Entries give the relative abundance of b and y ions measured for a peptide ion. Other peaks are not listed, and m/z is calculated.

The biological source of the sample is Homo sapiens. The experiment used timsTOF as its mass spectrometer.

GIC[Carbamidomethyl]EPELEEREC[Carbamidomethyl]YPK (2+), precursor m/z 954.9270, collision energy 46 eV
407.229/1000 y3
460.186/772 b4
799.365/723 b7
852.403/664 y6
981.446/891 y7
1110.488/564 y8

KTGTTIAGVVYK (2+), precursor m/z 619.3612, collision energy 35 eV
310.176/468 y2
409.245/1000 y3
489.267/382 b5
508.313/399 y4
565.334/225 y5
602.351/457 b6
636.372/306 y6
730.409/341 b8
749.456/468 y7
829.478/867 b9
850.503/428 y8
928.546/393 b10
951.551/364 y9
1008.572/289 y10
1109.620/589 y11

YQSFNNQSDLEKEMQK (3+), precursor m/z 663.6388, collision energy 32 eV
292.129/284 b2
396.700/500 y6²⁺
554.271/736 y9²⁺
618.300/331 y10²⁺
663.349/351 y5
675.322/628 y11²⁺
732.343/1000 y12²⁺
792.392/392 y6
805.878/703 y13²⁺
849.394/662 y14²⁺
882.374/480 b7
913.423/432 y15²⁺
1020.503/338 y8
1107.535/358 y9